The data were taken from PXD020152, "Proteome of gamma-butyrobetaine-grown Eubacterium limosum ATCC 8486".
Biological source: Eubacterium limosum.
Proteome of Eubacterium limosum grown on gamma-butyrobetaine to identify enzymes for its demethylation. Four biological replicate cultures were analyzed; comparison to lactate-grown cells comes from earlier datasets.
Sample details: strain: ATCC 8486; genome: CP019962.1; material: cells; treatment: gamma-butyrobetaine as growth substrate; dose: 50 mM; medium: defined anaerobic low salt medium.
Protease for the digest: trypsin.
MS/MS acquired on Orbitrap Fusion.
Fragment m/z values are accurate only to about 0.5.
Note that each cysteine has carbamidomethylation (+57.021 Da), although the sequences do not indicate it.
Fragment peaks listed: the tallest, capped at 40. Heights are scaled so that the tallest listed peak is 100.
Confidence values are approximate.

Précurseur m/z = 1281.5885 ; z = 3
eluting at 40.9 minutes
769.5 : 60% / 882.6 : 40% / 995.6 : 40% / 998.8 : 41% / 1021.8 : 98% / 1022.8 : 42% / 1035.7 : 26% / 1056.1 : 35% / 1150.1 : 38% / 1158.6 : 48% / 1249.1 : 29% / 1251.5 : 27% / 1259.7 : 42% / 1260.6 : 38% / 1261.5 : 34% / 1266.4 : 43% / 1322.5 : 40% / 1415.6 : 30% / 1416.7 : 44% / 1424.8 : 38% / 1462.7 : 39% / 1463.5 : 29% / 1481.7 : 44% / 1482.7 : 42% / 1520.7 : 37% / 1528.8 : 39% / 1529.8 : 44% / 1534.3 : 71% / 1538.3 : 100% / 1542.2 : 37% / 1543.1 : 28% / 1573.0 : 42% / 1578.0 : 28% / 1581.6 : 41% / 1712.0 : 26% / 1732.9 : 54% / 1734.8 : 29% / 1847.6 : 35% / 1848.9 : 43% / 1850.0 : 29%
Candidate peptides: {"ENLVHDVIDQNPSSGNYIDGFLQEYLLSMEDCK": "90%"}
Calculated monoisotopic mass: 3841.7451 Da
Precursor error: -0.4 ppm
Explained intensity: 39%
Backbone bonds with an ion: 11 of 32
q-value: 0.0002
Protein's organism: Eubacterium limosum
Residues the ladder does not order: E1-D9, Q10-I18, G20-F21, Q23-E24, M29-C32
Labelled peaks: 769.5 = y6; 1732.9 = y14; 1158.6 = y9; 1848.9 = b32++; 1259.7 = b11-H2O; 998.8 = b18++; 1581.6 = b28++; 995.6 = y8; 882.6 = y7; 1528.8 = y12; 1260.6 = b11-H2O isotope; 1424.8 = b25++; 1056.1 = b19++; 1415.6 = y11; 1734.8 = y30-H2O++; 1035.7 = b9